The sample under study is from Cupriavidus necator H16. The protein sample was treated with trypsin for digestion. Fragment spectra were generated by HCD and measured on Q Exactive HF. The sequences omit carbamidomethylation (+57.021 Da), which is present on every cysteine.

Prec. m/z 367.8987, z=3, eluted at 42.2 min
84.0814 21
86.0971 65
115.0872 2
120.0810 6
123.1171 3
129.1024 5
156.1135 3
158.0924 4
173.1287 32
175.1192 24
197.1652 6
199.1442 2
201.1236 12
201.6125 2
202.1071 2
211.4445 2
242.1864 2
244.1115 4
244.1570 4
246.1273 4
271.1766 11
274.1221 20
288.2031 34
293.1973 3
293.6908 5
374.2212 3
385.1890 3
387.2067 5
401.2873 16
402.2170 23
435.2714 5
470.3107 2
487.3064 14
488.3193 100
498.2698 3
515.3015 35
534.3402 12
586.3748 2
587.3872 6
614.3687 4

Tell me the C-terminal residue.
Arginine (R).

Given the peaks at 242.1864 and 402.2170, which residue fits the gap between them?
The difference is 160.0306, which corresponds to cysteine (C) with carbamidomethylation, residue mass 160.0306.

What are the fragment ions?
imm K-NH3	84.08
imm L/I	86.10
y1-NH3+	158.09
internal SI-CO	173.13
y1+	175.12
internal SI	201.12
b3++	201.61
b2+	242.19
internal LC-CO	246.13
y2-NH3+	271.18
internal LC	274.12
y2+	288.20
a3+	374.22
b3-NH3+	385.19
internal LCL	387.21
y3+	401.29
b3+	402.22
y4-H2O+	470.31
a4+	487.31
y4+	488.32
b4-NH3+	498.27
b4+	515.30
a5+	586.37
y5+	587.39
b5+	614.37

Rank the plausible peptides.
KLCLVSILR, probability 0.99

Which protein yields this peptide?
Uracil phosphoribosyltransferase (upp, A0AAE5ZLC1), residues 90 to 98.

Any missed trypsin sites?
Missed cleavage count: 1; located after K1.

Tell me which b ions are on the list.
b2, b3, b4 and b5.